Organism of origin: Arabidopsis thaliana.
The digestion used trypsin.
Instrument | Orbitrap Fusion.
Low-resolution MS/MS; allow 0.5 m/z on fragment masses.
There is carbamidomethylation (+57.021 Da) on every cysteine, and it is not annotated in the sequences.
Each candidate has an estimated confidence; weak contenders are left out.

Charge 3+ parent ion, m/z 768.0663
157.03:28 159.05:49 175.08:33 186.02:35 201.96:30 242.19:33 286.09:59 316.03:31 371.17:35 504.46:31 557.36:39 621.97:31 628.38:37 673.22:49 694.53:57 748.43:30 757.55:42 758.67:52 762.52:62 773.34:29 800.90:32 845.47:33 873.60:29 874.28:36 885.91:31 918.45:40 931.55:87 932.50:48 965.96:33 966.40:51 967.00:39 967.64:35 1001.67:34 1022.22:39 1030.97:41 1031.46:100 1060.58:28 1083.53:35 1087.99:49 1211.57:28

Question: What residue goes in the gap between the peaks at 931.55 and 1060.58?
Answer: The spacing of 129.03 matches glutamate (E), whose residue mass is 129.04.

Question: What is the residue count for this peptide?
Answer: Residue count: 21.

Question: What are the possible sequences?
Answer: KIESVAEVKEEEPSDGAMLIK (confidence 99%)

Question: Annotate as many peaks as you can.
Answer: 1031.46 (y19^2), 931.55 (y9), 966.40 (y18^2), 1087.99 (y20^2), 932.50 (y9 M+1), 757.55 (b7), 1022.22 (b19^2), 557.36 (b5 or b10^2), 628.38 (b6), 371.17 (b3), 242.19 (b2), 965.96 (b18^2), 621.97 (b11^2), 504.46 (y4), 873.60 (y16^2), 773.34 (y14^2), 1060.58 (y10)